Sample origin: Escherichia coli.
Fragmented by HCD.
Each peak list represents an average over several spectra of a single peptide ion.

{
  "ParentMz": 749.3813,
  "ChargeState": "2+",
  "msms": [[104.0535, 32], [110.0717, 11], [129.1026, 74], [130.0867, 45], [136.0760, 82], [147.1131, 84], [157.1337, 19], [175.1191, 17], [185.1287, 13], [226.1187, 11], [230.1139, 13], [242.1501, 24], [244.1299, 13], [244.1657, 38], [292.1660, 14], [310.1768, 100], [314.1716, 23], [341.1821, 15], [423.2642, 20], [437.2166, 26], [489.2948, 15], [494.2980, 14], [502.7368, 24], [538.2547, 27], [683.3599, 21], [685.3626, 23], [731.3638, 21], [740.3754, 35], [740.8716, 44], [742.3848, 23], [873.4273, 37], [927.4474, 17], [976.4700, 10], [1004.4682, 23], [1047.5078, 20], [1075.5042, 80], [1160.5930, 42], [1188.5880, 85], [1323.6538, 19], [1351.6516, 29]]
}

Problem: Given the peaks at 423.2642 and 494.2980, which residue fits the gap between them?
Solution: Here the gap is 71.0338, a match for alanine (A) with its residue mass of 71.0371.

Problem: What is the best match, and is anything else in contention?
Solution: QRISQEMMALYK, 99%

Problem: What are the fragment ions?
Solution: 310.1768 = y2, 1188.5880 = b10, 147.1131 = y1, 136.0760 = Y immonium, 1075.5042 = b9, 129.1026 = y1-H2O, 130.0867 = y1-NH3, 740.8716 = precursor-NH3²⁺, 1160.5930 = a10, 873.4273 = b7, 740.3754 = precursor-H2O²⁺, 104.0535 = M immonium, 1351.6516 = b11, 538.2547 = b9²⁺, 437.2166 = b7²⁺, 502.7368 = b8²⁺, 742.3848 = b6, 1004.4682 = b8, 423.2642 = y3, 1047.5078 = a9, 1323.6538 = a11, 157.1337 = int(AL-CO), 494.2980 = y4, 292.1660 = y2-H2O, 185.1287 = int(AL), 976.4700 = a8

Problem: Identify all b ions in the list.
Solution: b6, b7, b8, b9, b10 and b11.

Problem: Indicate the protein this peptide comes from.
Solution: Membrane protein insertase YidC (yidC, P25714), residues 402 to 413.

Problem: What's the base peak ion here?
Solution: At m/z 310.1768: y2, corresponding to the last 2 residues (YK), charge 1+.

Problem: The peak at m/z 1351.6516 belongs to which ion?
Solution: What appears at m/z 1351.6516 is b11, namely the first 11 residues (QRISQEMMALY), charge 1+.